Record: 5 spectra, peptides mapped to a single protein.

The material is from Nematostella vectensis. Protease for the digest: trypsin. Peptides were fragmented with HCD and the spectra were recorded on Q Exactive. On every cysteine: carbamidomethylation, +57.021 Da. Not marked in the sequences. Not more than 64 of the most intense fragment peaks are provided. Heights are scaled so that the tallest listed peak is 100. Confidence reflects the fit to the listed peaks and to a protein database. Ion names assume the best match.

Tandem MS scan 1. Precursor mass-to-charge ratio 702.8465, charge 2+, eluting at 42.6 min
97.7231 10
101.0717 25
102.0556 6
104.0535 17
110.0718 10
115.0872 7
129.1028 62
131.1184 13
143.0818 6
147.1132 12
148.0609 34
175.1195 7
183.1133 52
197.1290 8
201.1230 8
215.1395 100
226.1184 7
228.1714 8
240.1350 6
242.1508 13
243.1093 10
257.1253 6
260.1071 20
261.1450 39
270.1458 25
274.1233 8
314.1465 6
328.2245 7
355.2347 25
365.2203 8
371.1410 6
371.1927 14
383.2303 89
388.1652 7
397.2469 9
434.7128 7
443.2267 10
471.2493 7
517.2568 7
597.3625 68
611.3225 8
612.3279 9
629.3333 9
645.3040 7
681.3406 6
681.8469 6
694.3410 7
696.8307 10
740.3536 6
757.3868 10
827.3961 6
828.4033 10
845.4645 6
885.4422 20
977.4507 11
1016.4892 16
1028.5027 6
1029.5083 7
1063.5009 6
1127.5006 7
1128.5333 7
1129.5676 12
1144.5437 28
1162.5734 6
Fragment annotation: y1 = 148.0609; y2 = 261.1450; b2 = 228.1714; b6 = 629.3333; b7 = 757.3868; b8 = 885.4422; b8²⁺ = 443.2267; b9 = 1016.4892; b10 = 1144.5437; y3-H2O = 371.1927; b6-H2O = 611.3225; b7-NH3 = 740.3536; b8-NH3²⁺ = 434.7128; int(QQM) = 388.1652; Imm-Q = 101.0717; Imm-E = 102.0556; Imm-M = 104.0535
Rank 1: VKENSAQQMQIE (98%)

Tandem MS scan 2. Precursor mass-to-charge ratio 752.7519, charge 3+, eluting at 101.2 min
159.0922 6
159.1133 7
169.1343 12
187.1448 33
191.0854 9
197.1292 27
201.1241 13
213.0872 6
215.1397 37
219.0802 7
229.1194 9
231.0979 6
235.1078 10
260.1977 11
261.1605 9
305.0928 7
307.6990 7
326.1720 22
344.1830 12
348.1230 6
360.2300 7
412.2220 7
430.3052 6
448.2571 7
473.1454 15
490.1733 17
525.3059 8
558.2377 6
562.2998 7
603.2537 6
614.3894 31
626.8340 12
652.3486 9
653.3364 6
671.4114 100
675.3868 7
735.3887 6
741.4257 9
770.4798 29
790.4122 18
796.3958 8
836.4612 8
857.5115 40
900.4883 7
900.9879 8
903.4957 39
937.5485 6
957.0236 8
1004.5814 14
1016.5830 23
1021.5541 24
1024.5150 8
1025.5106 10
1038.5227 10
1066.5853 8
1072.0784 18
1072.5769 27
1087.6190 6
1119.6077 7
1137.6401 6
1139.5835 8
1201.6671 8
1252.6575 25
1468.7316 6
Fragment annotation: y2 = 260.1977; y3²⁺ = 187.1448; y4 = 430.3052; y6 = 614.3894; y6²⁺ = 307.6990; y7 = 671.4114; y8 = 770.4798; y9 = 857.5115; y10 = 1004.5814; y11 = 1119.6077; y16²⁺ = 836.4612; y17²⁺ = 900.4883; y18²⁺ = 957.0236; y19²⁺ = 1021.5541; y20²⁺ = 1072.0784; b2 = 215.1397; b3 = 344.1830; b6 = 741.4257; b8 = 937.5485; b9 = 1066.5853; b10 = 1137.6401; b11 = 1252.6575; b11²⁺ = 626.8340; b2-H2O = 197.1292; b3-H2O = 326.1720; int(VE-CO) = 201.1241; int(TE-H2O) = 213.0872; int(VE) = 229.1194; int(TE) = 231.0979; int(FS) = 235.1078; y17²⁺ isotope = 900.9879; y20²⁺ isotope = 1072.5769
Rank 1: ITELQRPVEADFSVGPSGLIK (99%)

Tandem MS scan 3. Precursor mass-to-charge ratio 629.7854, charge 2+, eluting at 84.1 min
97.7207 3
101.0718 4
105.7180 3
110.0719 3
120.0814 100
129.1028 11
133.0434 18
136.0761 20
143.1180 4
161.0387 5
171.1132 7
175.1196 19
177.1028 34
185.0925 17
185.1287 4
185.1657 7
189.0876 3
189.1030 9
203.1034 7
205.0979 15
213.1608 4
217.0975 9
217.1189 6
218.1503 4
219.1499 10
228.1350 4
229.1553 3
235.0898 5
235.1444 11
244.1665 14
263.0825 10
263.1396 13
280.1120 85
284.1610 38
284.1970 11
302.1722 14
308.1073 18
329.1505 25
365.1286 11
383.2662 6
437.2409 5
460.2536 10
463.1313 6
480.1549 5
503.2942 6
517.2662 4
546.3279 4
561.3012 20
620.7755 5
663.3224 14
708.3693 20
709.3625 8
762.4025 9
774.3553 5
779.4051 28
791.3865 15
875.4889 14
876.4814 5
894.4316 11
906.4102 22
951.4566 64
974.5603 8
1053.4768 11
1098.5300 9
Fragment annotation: y1 = 175.1196; y4 = 460.2536; y5 = 561.3012; y6 = 708.3693; y7 = 779.4051; y8 = 894.4316; y9 = 951.4566; y10 = 1098.5300; b2 = 308.1073; b3 = 365.1286; b4 = 480.1549; a1 = 133.0434; a2 = 280.1120; precursor-H2O²⁺ = 620.7755; int(FG-CO) = 177.1028; int(FG) = 205.0979; Imm-F = 120.0814
Rank 1: CFGDAFTGVER (99%)

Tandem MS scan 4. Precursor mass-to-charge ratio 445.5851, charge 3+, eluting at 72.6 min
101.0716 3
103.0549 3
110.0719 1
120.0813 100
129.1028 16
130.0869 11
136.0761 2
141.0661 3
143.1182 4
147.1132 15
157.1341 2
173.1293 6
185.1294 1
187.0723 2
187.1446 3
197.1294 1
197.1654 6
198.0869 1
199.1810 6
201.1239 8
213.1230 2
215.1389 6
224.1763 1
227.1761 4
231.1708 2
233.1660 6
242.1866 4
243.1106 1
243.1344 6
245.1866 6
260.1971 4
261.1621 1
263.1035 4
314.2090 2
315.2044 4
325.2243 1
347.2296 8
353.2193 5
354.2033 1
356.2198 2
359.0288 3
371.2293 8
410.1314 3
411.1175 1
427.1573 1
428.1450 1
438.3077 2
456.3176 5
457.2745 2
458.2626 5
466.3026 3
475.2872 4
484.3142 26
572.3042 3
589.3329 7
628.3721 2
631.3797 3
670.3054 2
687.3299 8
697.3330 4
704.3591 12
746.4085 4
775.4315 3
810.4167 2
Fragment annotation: y1 = 147.1132; y2 = 260.1971; y3 = 347.2296; y4 = 475.2872; y5 = 589.3329; y6 = 704.3591; b2 = 242.1866; b3 = 371.2293; b4 = 484.3142; b5 = 631.3797; b6 = 746.4085; y1-H2O = 129.1028; y1-NH3 = 130.0869; y4-H2O = 457.2745; y4-NH3 = 458.2626; y5-NH3 = 572.3042; y6-NH3 = 687.3299; b2-H2O = 224.1763; b3-H2O = 353.2193; b3-NH3 = 354.2033; b4-H2O = 466.3026; a4 = 456.3176; int(SI-CO) = 173.1293; int(SI) = 201.1239; int(LE-CO) = 215.1389; int(LF-CO) = 233.1660; int(NQ) = 243.1106; int(LE) = 243.1344; int(LF) = 261.1621; int(FD) = 263.1035; int(LEL) = 356.2198; Imm-Q = 101.0716; Imm-F = 120.0813
Rank 1: KLELFDNQSIK (99%)

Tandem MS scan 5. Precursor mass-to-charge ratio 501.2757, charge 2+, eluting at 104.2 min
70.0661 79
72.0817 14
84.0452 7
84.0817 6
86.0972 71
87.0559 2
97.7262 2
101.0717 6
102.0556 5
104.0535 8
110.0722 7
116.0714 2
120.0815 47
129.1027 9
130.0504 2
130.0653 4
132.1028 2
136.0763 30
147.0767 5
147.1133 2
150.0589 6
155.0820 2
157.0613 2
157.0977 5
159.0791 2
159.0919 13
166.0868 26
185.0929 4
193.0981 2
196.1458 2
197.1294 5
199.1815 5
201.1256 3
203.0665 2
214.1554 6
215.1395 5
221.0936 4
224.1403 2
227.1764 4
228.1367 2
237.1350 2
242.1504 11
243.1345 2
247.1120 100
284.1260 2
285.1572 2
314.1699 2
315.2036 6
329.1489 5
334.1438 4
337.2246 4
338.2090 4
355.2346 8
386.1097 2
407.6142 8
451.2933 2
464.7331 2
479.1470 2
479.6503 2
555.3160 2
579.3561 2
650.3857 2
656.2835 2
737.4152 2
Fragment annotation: y1 = 150.0589; y2 = 247.1120; y3 = 334.1438; b2 = 242.1504; b3 = 355.2346; b2-H2O = 224.1403; b3-H2O = 337.2246; b3-NH3 = 338.2090; b4-NH3 = 451.2933; b5-H2O = 579.3561; b6-H2O = 650.3857; b7-H2O = 737.4152; a1 = 101.0717; a2 = 214.1554; int(SP-CO) = 157.0977; int(SP) = 185.0929; int(LI-CO) = 199.1815; int(IE-CO) = 215.1395; int(LI) = 227.1764; int(IE) = 243.1345; int(IEA) = 314.1699; Imm-P = 70.0661; Imm-E-H2O = 84.0452; Imm-L/I = 86.0972; Imm-E = 102.0556; Imm-M = 104.0535
Rank 1: QLIIEASPM (98%)

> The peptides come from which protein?
Vitellogenin (NEMVEDRAFT_v1g205229, A7S177).

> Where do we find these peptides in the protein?
ITELQRPVEADFSVGPSGLIK (168-188), CFGDAFTGVER (1068-1078), VKENSAQQMQIE (1126-1137), QLIIEASPM (1163-1171), KLELFDNQSIK (1326-1336).

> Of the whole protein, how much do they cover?
The peptides cover 64 of the 1488 residues, i.e. 4%.